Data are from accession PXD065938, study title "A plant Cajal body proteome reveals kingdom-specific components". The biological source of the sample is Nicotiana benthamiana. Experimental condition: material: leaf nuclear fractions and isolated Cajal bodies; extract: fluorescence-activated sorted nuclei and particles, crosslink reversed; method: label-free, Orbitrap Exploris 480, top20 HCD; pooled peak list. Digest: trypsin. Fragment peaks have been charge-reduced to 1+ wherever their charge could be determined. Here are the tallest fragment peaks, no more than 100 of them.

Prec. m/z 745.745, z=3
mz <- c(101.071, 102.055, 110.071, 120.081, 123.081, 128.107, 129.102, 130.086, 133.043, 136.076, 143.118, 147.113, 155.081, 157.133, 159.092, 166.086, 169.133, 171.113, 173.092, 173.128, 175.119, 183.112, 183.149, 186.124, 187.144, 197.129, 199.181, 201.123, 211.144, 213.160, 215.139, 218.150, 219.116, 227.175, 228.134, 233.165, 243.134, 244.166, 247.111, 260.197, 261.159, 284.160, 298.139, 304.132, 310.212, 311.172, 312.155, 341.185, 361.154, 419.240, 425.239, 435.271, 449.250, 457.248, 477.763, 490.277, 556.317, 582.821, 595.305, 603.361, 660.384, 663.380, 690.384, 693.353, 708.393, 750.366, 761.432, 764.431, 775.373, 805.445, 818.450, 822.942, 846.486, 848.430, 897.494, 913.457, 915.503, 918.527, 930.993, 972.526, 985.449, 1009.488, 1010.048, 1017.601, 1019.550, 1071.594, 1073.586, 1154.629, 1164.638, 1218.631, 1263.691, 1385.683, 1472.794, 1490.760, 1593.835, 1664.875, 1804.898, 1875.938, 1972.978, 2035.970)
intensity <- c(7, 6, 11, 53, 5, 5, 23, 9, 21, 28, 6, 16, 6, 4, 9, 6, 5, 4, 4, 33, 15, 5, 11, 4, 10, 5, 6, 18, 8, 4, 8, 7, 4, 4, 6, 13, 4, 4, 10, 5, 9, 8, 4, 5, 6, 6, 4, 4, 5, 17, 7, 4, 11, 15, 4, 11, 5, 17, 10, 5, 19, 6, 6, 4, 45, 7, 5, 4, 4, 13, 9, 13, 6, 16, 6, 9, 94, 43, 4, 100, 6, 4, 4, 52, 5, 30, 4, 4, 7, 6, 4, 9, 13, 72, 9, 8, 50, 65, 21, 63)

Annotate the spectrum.
y1 +R 175.12 | y3 +PF 419.24 | y4 +A 490.28 | y5 +L 603.36 | y6 +G 660.38 | y7 +T 761.43 | y8 +G 818.45 | y9 +P 915.50 | y10 +G 972.53 | y11 +V 1071.59 | y12 +M(ox) 1218.63 | b2 +LP 211.14 | b3 +V 310.21 | b4 +D 425.24 | b7 +PSV 708.39 | b8 +P 805.45 | b9 +I 918.53 | b10 +V 1017.60 | b11 +M(ox) 1164.64 | b12 +V 1263.69 | y9-H2O 897.49 | y9-H2O++ 449.25 | y10-H2O++ 477.76 | y12-CH4SO 1154.63 | b7-H2O 690.38 | a2 183.15 | GL-CO internal 143.12 | GP internal 155.08 | PV-CO internal 169.13 | GL internal 171.11 | PV internal 197.13 | IV internal 213.16 | VM(ox)-CO internal 219.12 | VM(ox) internal 247.11 | PSV internal 284.16 | M(ox)VG internal 304.13 | VGPG internal 311.17 | PVD internal 312.16 | PIVM(ox) internal 457.25 | PIVM(ox)V internal 556.32 | PVDPSV internal 595.31 | F immonium 120.08

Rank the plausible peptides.
LPVDPSVPIVM(ox)VGPGTGLAPFR
How sure: very strong

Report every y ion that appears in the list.
y1, y3, y4, y5, y6, y7, y8, y9, y10, y11 and y12.

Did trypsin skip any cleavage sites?
None were missed.

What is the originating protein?
NADPH--cytochrome P450 reductase (LOC104234621, A0A1U7X310, Nicotiana sylvestris), residues 530 to 551 (shared; other genes: 5).

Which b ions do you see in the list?
b2, b3, b4, b7, b8, b9, b10, b11 and b12.